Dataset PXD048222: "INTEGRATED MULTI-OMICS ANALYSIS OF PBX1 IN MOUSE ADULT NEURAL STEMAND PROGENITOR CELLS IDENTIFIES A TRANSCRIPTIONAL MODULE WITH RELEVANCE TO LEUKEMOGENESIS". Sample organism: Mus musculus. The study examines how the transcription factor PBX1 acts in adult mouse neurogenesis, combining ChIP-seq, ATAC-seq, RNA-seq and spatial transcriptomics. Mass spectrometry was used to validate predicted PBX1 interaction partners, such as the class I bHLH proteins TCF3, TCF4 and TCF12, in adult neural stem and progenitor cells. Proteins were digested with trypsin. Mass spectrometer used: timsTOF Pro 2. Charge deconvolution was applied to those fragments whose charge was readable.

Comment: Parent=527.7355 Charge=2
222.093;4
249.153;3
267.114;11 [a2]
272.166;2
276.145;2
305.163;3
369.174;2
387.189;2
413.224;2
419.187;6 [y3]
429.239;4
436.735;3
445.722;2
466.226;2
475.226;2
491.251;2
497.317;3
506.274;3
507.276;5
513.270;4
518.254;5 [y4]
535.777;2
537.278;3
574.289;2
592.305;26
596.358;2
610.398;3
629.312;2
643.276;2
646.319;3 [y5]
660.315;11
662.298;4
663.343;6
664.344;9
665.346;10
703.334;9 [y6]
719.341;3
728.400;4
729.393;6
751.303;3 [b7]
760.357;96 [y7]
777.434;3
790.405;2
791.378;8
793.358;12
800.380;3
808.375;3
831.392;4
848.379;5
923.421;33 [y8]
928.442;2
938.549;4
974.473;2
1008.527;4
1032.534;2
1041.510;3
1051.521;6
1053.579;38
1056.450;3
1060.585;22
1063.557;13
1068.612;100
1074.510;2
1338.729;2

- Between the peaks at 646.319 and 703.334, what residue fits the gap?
  Observed 57.015, residue mass 57.021, matched to glycine (G).

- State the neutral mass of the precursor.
  First m/z − 1.00728, then × 2: 1053.456 Da.

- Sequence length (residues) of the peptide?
  It contains 9 residues.

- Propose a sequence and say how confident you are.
  MYGGQVDER
Reliability: 99%
Other possibilities: none

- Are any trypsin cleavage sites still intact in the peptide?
  None present.

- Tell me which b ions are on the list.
  b7.